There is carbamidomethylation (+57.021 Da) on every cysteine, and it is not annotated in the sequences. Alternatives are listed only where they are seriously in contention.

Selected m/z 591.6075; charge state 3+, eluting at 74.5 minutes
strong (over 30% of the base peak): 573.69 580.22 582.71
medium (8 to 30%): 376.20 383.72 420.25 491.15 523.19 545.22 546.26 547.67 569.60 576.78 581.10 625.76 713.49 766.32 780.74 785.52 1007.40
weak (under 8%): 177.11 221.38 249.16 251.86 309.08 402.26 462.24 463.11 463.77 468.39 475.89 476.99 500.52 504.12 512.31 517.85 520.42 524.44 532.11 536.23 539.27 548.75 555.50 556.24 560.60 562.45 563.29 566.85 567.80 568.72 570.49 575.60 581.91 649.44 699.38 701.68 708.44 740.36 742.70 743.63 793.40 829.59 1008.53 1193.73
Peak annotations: 376.20 = y3, 383.72 = y6(2+), 523.19 = y4, 580.22 = y5, 581.10 = y5 M+1, 625.76 = b10(2+), 649.44 = b5, 699.38 = b11(2+), 766.32 = y6, 780.74 = y12(2+), 1007.40 = b8, 1008.53 = b8 M+1
Potential peptides:
#1 VLSWYDNEWGFSNR [probable, 90%]
Mods: none
Theoretical neutral mass: 1771.7954 Da
Mass error: +3.0 ppm
Cleavages seen: 6 of 13
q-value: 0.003
Neutral mass: 1771.801 Da

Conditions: The proteins were cleaved with trypsin. Measurements were performed with LTQ Orbitrap Elite as the instrument. MS2 resolution: low (0.5 m/z tolerance).